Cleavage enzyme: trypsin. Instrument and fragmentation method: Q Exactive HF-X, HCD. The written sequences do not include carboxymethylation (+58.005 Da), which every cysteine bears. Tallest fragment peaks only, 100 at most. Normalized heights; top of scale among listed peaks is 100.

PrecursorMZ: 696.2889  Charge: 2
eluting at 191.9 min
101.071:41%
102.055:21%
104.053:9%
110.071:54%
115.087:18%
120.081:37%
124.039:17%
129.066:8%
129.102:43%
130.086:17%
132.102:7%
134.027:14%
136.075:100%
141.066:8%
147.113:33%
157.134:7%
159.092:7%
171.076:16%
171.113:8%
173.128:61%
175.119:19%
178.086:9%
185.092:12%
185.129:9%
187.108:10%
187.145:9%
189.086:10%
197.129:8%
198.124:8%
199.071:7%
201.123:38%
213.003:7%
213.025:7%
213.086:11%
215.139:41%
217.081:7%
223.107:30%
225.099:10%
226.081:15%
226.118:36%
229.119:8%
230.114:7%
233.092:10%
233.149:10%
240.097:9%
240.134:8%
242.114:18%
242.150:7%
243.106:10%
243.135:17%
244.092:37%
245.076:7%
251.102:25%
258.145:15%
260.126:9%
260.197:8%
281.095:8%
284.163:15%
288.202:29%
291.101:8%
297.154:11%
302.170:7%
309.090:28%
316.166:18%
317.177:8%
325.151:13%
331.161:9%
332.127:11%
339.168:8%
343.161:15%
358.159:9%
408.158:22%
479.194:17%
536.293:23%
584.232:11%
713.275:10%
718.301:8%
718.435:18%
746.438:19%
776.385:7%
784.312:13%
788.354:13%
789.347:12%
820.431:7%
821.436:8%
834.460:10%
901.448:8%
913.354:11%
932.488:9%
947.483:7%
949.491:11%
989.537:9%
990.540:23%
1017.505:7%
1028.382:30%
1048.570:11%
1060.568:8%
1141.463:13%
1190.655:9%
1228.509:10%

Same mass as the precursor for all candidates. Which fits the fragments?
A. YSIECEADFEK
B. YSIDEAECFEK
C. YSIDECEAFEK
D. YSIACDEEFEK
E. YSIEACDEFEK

B

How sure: 99%
Annotated peaks: Imm-E (102.06); Imm-F (120.08); y1-H2O (129.10); y1-NH3 (130.09); Imm-Y (136.08); y1 (147.11); a2 (223.11); b2-H2O (233.09); b2 (251.10); y2-H2O (258.15); internal IDE (358.16); y4 (584.23); y5 (713.28); y6 (784.31); y7 (913.35); y8 (1028.38); y9 (1141.46); y10 (1228.51)